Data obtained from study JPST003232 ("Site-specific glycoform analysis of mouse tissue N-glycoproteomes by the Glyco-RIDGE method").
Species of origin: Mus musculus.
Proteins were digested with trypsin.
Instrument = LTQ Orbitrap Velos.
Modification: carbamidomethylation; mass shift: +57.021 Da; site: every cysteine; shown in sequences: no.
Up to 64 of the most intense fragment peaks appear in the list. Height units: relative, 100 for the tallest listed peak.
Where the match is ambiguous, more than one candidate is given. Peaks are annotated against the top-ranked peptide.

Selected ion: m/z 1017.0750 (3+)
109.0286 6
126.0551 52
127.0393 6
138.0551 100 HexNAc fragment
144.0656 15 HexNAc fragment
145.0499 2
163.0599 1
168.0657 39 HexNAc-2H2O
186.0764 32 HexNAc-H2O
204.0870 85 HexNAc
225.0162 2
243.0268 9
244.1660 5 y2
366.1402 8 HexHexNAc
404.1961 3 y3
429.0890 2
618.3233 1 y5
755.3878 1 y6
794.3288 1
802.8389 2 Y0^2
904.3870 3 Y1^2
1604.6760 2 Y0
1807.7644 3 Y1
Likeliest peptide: GSCNTESNHTLCPK carrying about 1445 Da of N-glycan of unsettled composition [high]
Measured neutral mass: 3048.203 Da